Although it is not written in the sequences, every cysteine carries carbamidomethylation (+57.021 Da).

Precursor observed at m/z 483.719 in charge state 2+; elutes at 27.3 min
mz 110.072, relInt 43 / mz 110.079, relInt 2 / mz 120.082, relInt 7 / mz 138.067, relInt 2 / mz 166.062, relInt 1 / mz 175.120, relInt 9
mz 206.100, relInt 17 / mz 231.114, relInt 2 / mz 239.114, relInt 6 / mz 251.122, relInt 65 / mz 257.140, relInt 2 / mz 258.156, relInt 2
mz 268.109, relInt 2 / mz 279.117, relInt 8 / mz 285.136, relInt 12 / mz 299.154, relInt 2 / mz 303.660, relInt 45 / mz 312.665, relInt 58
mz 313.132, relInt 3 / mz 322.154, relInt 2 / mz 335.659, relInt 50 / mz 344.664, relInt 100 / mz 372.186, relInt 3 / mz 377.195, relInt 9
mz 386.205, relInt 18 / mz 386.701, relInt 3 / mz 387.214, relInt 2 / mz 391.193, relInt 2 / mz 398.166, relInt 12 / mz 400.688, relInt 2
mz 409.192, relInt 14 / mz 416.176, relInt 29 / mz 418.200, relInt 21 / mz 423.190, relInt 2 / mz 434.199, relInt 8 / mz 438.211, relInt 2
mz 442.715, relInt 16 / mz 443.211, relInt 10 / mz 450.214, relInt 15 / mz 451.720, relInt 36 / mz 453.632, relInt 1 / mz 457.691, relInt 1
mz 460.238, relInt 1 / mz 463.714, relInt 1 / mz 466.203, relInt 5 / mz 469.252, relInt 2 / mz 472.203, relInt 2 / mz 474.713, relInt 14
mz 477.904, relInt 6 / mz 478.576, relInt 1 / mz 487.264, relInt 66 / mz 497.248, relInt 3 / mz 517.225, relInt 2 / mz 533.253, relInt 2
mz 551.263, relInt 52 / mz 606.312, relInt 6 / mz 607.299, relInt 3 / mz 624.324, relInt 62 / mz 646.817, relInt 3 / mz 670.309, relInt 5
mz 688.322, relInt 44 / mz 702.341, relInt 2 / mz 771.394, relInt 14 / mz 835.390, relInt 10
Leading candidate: MFHTQM[+15.9949]R, probability 99%
Monoisotopic mass: 965.4211 Da; Cleavages seen: 6 of 6; Source protein: Histone-lysine N-methyltransferase SMYD1 (SMYD1, Q8NB12); Location: 227-233; Measured neutral mass: 965.423 Da
Interpreted peaks: 175.12 -> y1, 322.15 -> y2, 450.21 -> y3, 551.26 -> y4, 688.32 -> y5, 344.66 -> y5²⁺, 835.39 -> y6, 418.20 -> y6²⁺, 279.12 -> b2, 416.18 -> b3, 517.23 -> b4, 258.16 -> y2-CH4SO, 487.26 -> y4-CH4SO, 533.25 -> y4-H2O, 624.32 -> y5-CH4SO, 670.31 -> y5-H2O, 312.67 -> y5-CH4SO²⁺, 335.66 -> y5-H2O²⁺, 771.39 -> y6-CH4SO, 409.19 -> y6-H2O²⁺, 398.17 -> b3-H2O, 251.12 -> a2, 451.72 -> parent-CH4SO²⁺, 474.71 -> parent-H2O²⁺, 239.11 -> internal-HT, 257.14 -> internal-FH-CO, 285.14 -> internal-FH, 110.07 -> immonium H, 120.08 -> immonium F

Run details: Source organism: Homo sapiens. Dissociation method: HCD.